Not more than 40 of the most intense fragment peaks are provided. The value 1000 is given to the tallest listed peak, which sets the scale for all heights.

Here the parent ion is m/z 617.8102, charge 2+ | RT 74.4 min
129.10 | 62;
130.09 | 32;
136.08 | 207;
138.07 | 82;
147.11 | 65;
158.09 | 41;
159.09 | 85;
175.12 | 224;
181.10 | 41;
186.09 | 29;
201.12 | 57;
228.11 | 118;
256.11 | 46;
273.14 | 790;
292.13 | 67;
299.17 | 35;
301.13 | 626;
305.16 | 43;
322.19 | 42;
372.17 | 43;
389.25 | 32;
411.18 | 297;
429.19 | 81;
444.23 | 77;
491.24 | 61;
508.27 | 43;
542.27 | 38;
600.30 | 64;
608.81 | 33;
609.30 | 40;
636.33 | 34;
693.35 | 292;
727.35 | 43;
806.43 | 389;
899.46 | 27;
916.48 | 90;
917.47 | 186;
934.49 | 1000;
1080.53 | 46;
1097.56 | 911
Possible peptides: {"HYQLGQWFR": "very high"}
Modified residues: none
Chemical formula: C59H79N17O13
Precursor error: +1.2 ppm
Matched intensity: 88%
Bond coverage: 8 of 8
Precursor neutral mass: 1233.606 Da
Stretches of unproven order: none
Fragment ions: imm Y (136.08) | y1-NH3 (158.09) | imm W (159.09) | y1 (175.12) | internal-GQ (186.09) | a2 (273.14) | internal-YQ (292.13) | internal-QLG (299.17) | b2 (301.13) | y2-NH3 (305.16) | y2 (322.19) | internal-GQW (372.17) | b3-H2O (411.18) | b3 (429.19) | y3-NH3 (491.24) | y3 (508.27) | b4 (542.27) | precursor-H2O^2 (608.81) | precursor-NH3^2 (609.30) | y4 (636.33) | y5 (693.35) | b6 (727.35) | y6 (806.43) | y7-NH3 (917.47) | y7 (934.49) | y8-NH3 (1080.53) | y8 (1097.56)

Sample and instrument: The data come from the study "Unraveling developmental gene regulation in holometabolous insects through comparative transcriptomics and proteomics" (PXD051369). organism=Bombyx mori. Recorded for this sample: material: whole animal; time: pupa, day 3 post-pupation; stage: pupa. Enzyme used for proteolysis: trypsin. MS/MS on Orbitrap Exploris 480, fragmentation by HCD.